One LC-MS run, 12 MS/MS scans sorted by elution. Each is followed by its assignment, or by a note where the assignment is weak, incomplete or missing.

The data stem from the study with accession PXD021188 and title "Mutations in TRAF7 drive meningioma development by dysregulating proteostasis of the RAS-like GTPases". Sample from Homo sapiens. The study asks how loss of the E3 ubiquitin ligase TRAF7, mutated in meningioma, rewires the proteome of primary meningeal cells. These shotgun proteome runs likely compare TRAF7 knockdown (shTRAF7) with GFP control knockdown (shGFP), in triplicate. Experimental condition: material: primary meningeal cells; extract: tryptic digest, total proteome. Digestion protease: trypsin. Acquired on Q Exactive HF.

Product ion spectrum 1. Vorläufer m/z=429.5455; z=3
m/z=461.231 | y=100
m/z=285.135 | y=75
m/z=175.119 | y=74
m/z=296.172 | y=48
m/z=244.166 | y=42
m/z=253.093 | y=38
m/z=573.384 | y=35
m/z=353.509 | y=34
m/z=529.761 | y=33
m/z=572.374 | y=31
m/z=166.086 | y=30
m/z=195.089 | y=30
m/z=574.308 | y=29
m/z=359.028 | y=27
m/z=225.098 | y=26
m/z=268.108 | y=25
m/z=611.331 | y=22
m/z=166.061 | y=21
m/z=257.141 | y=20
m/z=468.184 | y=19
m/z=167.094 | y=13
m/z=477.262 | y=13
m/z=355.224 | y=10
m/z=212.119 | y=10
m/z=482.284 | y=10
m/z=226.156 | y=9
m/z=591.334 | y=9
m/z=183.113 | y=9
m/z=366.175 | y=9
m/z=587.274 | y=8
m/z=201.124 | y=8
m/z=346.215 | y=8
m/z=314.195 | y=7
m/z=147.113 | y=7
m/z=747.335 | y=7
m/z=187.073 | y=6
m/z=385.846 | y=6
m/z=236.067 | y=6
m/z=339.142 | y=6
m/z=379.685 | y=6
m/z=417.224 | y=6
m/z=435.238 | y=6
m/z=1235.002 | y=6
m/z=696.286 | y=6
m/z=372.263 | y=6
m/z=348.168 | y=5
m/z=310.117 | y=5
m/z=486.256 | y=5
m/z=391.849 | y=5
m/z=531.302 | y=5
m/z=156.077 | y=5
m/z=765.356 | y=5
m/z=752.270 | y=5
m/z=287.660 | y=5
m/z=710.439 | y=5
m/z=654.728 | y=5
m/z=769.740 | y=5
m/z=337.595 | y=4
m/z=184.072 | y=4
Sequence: LDHGSGEPYRR (almost certain, 99%)
Fragment assignments: 175.119 is y1, 201.124 is a2, 287.660 is y4-17^2, 296.172 is y4^2, 310.117 is int. DHG, 314.195 is y2-17, 339.142 is int. HGSG, 348.168 is b3-18, 353.509 is y9^3, 366.175 is b3, 391.849 is y10^3, 417.224 is int. PYR, 461.231 is y8^2, 477.262 is y3-17, 529.761 is y9^2, 574.308 is y4-17, 587.274 is y10^2, 591.334 is y4

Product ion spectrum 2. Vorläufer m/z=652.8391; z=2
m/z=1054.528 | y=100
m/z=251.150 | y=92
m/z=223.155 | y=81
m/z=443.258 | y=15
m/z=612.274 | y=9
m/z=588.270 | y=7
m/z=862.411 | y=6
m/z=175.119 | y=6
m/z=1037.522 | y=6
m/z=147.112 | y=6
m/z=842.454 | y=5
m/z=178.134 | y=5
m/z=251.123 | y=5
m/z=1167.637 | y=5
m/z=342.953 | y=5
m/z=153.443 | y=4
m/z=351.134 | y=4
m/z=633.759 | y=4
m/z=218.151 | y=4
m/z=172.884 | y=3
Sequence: HLPDRQDGPAAK (highly likely, 90%)
Fragment assignments: 147.112 is y1, 218.151 is y2, 223.155 is a2, 251.150 is b2, 443.258 is y5, 612.274 is int. PDRQD, 842.454 is y8, 862.411 is b7, 1054.528 is y10

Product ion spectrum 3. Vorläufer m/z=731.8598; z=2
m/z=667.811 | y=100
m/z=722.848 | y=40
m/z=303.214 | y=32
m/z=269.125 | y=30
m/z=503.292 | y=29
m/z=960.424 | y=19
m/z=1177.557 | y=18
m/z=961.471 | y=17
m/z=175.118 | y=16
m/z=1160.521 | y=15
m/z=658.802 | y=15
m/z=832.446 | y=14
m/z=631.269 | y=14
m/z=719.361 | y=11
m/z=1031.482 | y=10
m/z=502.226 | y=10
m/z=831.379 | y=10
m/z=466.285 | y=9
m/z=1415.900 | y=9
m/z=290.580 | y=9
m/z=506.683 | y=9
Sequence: ERSEELSEAERK (almost certain, 99%)
Fragment assignments: 269.125 is b2-17, 303.214 is y2, 502.226 is b4, 503.292 is y4, 631.269 is b5, 658.802 is b11^2, 719.361 is y6, 722.848 is parent-18^2, 831.379 is b7, 832.446 is y7, 960.424 is b8, 1031.482 is b9, 1160.521 is b10, 1177.557 is y10

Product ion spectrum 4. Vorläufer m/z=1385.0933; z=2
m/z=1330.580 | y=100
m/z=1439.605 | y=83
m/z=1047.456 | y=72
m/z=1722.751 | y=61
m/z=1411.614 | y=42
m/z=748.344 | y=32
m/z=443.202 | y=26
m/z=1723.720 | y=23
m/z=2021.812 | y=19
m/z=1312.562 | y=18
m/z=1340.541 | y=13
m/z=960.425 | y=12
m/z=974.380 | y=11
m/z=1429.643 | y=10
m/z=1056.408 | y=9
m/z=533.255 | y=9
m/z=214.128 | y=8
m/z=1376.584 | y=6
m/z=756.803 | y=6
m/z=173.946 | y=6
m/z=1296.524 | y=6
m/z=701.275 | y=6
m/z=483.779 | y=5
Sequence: RGGGDEESGEHTQVPADSPDSQEEQK (highly likely, 90%)
Fragment assignments: 214.128 is b2, 443.202 is b5, 533.255 is y4, 701.275 is b7, 748.344 is y6, 960.425 is y8, 974.380 is b10, 1047.456 is y9, 1312.562 is y12-18, 1330.580 is y12, 1340.541 is b13, 1376.584 is parent-17^2, 1411.614 is y13-18, 1429.643 is y13, 1439.605 is b14, 1722.751 is b17, 2021.812 is b20

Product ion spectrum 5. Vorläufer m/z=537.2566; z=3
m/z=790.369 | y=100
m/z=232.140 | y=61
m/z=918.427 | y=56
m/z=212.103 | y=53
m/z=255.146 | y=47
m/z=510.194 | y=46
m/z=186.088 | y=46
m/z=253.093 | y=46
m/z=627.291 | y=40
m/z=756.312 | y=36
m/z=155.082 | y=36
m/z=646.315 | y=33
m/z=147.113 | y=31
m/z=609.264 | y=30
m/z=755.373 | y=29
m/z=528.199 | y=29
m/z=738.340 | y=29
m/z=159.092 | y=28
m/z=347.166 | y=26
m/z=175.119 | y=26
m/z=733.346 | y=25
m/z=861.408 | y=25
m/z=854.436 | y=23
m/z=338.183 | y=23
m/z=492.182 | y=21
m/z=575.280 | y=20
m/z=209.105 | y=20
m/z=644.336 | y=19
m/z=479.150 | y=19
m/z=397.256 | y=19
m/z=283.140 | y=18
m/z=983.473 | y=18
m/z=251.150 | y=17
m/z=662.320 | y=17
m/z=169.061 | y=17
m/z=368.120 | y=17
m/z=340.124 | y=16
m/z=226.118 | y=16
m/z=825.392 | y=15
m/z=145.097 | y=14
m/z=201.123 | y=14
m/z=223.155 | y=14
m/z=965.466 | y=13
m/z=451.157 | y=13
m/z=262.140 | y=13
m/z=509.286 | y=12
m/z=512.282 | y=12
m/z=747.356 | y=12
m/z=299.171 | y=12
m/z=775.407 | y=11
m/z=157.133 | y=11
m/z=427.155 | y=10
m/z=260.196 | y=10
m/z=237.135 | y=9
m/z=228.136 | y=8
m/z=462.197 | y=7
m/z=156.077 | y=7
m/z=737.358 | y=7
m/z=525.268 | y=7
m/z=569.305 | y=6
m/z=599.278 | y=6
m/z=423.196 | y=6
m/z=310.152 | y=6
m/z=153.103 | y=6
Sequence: HDSSTVEVQDDHIK (almost certain, 99%)
Fragment assignments: 147.113 is y1, 253.093 is b2, 260.196 is y2, 340.124 is b3, 368.120 is int. DDH, 397.256 is y3, 427.155 is b4, 510.194 is b5-18, 512.282 is y4, 528.199 is b5, 609.264 is b6-18, 737.358 is y6-18, 738.340 is y6-17, 755.373 is y6, 756.312 is b7, 854.436 is y7, 965.466 is y8-18, 983.473 is y8

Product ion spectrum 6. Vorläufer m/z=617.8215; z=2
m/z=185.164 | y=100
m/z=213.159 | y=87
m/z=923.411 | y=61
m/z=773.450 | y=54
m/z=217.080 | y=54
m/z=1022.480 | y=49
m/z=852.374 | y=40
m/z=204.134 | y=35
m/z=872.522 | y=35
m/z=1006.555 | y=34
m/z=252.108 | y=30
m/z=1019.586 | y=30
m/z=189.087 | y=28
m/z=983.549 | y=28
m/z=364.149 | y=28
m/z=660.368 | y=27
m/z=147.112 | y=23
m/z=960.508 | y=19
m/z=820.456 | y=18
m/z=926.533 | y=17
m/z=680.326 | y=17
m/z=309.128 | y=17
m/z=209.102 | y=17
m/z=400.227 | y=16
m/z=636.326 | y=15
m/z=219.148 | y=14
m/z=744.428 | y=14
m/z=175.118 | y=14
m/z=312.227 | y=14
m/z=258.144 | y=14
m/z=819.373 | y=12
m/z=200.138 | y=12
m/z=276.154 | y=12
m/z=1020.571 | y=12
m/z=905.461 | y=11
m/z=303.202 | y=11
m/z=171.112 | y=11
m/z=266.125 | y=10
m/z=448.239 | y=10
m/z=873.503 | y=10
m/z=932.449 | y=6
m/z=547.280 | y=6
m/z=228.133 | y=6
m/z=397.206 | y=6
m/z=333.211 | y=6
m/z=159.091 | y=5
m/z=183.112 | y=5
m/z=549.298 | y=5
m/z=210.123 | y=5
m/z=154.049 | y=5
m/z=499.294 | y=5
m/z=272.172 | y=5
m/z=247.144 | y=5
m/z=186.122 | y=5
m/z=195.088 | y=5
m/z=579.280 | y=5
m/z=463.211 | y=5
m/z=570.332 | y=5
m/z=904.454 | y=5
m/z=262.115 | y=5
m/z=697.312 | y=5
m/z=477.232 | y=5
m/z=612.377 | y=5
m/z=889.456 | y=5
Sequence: VLVAGDTMDSVK (almost certain, 99%)
Fragment assignments: 147.112 is y1, 185.164 is a2, 213.159 is b2, 228.133 is int. VAG, 312.227 is b3, 333.211 is y3, 448.239 is y4, 579.280 is y5, 680.326 is y6, 852.374 is y8, 923.411 is y9, 1022.480 is y10

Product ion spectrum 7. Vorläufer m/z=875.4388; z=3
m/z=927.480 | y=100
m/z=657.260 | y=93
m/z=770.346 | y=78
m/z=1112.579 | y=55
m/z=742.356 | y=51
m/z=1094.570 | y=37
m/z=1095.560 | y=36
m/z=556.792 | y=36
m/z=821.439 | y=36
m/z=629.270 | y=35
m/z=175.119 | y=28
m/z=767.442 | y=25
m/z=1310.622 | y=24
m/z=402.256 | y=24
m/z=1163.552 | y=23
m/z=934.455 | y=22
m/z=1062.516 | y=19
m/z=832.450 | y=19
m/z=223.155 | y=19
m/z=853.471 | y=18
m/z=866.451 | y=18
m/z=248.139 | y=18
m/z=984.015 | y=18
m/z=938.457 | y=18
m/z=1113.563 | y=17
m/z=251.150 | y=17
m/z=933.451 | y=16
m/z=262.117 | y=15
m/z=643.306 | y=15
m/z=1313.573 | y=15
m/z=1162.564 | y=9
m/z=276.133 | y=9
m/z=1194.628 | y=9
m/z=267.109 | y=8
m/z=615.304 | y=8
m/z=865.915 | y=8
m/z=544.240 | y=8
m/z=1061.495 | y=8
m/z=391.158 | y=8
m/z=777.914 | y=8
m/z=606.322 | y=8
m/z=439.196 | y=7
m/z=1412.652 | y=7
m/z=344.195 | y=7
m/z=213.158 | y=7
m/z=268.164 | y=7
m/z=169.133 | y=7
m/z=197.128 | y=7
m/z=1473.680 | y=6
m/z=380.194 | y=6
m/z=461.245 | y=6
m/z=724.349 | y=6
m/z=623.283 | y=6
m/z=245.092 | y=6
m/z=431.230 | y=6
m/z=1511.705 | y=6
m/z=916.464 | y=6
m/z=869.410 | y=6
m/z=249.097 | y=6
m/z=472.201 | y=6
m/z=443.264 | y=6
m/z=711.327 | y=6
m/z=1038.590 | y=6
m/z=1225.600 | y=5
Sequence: unknown

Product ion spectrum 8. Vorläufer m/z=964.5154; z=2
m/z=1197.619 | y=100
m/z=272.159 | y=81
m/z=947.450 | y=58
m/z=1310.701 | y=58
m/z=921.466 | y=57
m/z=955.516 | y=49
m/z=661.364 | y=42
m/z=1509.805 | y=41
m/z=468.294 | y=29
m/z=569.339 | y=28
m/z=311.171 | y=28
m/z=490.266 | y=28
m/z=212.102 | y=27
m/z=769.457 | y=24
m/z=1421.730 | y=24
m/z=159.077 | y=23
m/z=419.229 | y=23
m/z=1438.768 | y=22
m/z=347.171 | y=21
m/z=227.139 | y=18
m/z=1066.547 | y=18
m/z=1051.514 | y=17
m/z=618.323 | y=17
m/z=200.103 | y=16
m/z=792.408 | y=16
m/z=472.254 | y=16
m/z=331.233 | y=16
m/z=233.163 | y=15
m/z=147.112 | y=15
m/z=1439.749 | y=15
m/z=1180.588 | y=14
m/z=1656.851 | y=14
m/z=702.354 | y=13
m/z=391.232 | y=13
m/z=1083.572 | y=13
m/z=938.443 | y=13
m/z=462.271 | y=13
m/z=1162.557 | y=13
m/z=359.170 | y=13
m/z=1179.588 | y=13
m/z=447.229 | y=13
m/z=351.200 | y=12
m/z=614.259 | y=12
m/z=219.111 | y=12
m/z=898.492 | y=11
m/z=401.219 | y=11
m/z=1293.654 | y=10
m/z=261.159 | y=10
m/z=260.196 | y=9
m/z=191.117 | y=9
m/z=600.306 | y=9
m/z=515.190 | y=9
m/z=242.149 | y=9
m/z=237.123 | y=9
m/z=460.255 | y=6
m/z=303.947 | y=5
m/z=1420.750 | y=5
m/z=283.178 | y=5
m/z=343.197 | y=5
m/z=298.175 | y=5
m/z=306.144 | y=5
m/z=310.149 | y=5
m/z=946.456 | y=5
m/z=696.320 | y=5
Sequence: no peptide assigned

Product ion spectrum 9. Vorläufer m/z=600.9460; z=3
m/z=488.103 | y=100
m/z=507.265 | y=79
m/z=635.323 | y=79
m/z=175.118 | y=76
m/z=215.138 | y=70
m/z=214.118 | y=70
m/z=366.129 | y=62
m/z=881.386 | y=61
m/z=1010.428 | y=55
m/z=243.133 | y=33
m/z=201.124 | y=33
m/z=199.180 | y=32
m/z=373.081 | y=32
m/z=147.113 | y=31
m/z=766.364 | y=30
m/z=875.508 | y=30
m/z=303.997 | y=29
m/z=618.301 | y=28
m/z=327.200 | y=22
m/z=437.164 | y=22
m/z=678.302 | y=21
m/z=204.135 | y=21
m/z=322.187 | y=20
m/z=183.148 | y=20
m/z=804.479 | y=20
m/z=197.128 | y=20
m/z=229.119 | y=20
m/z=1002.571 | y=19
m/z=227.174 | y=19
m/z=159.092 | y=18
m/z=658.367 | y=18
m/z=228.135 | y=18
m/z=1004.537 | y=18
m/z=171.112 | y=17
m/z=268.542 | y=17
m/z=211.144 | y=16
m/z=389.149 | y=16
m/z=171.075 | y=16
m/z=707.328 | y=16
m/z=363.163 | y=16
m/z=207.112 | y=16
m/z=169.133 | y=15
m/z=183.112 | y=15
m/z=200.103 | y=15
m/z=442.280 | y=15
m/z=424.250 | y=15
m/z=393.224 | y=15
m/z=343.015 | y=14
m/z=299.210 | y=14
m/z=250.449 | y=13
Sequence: SDYAQLLEDMQNAFR (almost certain, 99%)
Fragment assignments: 175.118 is y1, 322.187 is y2, 363.163 is int. YAQ, 366.129 is b3, 393.224 is y3, 437.164 is b4, 507.265 is y4, 618.301 is y5-17, 635.323 is y5, 678.302 is b6, 766.364 is y6, 881.386 is y7, 1010.428 is y8

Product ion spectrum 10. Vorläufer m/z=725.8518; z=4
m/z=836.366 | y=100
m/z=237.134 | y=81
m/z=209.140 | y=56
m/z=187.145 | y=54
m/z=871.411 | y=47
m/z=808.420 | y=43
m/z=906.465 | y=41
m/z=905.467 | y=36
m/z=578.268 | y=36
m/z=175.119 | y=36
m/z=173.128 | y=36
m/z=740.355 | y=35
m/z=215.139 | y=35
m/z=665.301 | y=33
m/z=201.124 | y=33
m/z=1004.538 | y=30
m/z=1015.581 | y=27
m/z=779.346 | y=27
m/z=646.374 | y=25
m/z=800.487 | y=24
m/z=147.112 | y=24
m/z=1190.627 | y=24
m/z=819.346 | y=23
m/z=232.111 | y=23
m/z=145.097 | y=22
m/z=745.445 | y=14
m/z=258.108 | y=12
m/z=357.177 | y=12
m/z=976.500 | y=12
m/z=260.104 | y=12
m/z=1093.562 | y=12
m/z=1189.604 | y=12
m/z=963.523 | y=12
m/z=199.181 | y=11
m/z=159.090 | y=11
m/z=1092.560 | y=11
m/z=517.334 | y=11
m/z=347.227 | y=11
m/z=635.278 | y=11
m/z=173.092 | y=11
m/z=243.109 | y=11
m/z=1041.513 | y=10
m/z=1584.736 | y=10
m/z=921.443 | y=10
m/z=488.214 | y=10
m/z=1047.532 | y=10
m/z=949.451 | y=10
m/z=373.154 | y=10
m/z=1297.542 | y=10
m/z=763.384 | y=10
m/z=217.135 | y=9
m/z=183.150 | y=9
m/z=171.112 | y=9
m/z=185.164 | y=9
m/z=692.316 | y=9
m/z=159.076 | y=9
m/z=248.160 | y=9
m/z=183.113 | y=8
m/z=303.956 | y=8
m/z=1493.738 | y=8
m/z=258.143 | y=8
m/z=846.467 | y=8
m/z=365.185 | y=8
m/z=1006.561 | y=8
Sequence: HVPFDQFIQLVAHAGC[Carbamidomethyl]MIGNSSC[Carbamidomethyl]GVR (highly likely, 90%)
Fragment assignments: 175.119 is y1, 209.140 is a2, 237.134 is b2, 488.214 is int. PFDQ, 578.268 is y5, 635.278 is int. PFDQF, 665.301 is y6, 779.346 is y7, 819.346 is y8-17, 836.366 is y8, 871.411 is b7, 949.451 is y9, 1297.542 is y12

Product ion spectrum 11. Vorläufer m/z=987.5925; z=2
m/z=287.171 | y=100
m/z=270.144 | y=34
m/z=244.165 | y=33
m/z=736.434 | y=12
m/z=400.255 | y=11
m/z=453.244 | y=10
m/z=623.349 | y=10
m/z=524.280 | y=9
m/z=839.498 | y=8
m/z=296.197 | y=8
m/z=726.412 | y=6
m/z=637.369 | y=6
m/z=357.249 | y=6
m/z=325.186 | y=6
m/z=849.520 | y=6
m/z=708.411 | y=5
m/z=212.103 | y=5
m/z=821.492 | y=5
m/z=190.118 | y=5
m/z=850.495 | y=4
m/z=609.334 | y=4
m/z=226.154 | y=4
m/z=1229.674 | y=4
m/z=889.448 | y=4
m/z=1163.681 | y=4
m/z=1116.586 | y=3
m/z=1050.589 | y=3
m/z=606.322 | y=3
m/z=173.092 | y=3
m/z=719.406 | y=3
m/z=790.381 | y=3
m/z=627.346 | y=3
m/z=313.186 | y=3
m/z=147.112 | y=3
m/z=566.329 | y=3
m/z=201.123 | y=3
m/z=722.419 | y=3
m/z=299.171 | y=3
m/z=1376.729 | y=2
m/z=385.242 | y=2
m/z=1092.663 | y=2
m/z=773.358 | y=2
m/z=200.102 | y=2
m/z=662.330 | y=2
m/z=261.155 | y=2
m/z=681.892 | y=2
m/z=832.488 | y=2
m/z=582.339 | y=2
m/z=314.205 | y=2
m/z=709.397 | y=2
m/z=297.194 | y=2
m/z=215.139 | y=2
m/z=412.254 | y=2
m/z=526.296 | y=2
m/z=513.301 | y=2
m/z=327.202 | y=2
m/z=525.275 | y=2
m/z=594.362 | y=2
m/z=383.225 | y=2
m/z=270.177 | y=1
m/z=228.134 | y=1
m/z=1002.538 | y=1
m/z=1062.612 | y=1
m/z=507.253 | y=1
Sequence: no confident match

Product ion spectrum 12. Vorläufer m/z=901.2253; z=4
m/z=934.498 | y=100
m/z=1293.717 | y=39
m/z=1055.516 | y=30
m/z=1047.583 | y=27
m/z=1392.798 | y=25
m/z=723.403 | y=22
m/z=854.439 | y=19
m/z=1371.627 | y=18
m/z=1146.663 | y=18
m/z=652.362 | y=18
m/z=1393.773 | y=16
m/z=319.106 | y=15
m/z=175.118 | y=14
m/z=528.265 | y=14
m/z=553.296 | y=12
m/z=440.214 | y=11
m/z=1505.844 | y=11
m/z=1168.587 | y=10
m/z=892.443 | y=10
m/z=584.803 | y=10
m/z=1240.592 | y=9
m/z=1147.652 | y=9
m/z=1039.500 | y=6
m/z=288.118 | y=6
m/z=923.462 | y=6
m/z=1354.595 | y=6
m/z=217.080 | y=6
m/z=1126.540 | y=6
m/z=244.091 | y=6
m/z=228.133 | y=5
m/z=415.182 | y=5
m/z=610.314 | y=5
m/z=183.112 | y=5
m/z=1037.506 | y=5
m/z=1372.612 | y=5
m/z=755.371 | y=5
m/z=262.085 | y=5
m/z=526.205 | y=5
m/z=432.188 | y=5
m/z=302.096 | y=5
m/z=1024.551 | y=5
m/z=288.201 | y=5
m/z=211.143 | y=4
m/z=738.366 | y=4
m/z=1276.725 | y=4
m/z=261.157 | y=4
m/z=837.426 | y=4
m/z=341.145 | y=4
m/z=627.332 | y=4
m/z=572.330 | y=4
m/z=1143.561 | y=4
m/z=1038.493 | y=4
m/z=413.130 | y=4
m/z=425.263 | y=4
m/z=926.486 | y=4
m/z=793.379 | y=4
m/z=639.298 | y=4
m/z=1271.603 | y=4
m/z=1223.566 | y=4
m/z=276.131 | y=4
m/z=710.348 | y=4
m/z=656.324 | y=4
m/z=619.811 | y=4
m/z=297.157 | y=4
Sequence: LPENVVAMSNLSEAVQDADLLVFVIPHQFIHR (almost certain, 98%)
Fragment assignments: 175.118 is y1, 211.143 is b2, 217.080 is int. SE, 228.133 is int. NL, 244.091 is int. EN, 261.157 is int. FI, 276.131 is int. QF, 288.118 is int. SEA, 302.096 is int. DAD, 341.145 is int. PEN, 415.182 is int. DADL, 425.263 is y3, 440.214 is int. PENV, 553.296 is b5, 572.330 is y4, 610.314 is int. PENVVA, 652.362 is b6, 723.403 is b7, 837.426 is b8-17, 854.439 is b8, 923.462 is b9-18, 934.498 is y7, 1024.551 is y17^2, 1037.506 is b10-18, 1038.493 is b10-17, 1047.583 is y8, 1055.516 is b10, 1146.663 is y9, 1168.587 is b11, 1293.717 is y10, 1392.798 is y11, 1505.844 is y12